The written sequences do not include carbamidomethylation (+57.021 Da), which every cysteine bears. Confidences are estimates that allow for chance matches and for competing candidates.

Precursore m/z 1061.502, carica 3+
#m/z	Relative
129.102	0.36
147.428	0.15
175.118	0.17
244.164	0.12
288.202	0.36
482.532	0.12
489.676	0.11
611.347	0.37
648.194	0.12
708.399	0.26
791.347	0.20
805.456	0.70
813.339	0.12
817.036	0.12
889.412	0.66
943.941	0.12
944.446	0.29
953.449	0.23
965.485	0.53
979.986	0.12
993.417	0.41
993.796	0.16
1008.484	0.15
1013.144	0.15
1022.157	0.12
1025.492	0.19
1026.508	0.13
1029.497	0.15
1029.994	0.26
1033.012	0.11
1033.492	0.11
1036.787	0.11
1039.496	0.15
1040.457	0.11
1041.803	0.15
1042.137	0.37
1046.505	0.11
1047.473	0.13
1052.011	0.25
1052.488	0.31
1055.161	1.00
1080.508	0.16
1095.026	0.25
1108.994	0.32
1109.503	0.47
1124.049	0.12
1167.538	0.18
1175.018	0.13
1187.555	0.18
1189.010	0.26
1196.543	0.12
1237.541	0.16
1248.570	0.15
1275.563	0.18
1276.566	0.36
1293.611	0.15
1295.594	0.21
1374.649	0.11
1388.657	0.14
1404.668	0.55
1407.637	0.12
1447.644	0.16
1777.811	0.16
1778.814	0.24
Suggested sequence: CLQRYSWPSVKPQQEQSDCPPPPELR
Match confidence: 90%
Mods: only the fixed ones; Chemical formula: C138H212N40O43S2; Calculated monoisotopic mass: 3181.5073 Da; Residues whose order the peaks leave open: C1-W7, S9-V10, P12-E15, P22-E24
Peak labels: y7 at 805.456 | y15++ at 889.412 | y8 at 965.485 | b18++ at 1109.503 | y5 at 611.347 | y2 at 288.202 | b15++ at 944.446 | y6 at 708.399 | y19++ at 1095.026 | b17++ at 1052.011 | y15 iso1 at 1778.814 | y16++ at 953.449 | y11 at 1295.594 | b6-NH3 at 791.347 | y10 at 1167.538 | y1 at 175.118 | y9 at 1080.508 | y15 at 1777.811 | b16++ at 1008.484 | b11-NH3 at 1388.657 | y18++ at 1046.505

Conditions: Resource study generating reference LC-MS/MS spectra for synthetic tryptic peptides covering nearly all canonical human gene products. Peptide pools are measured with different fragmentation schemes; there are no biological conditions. Conditions of this sample: run type: standard. For these spectra the fragmentation method was HCD. The peptides are synthetic standards.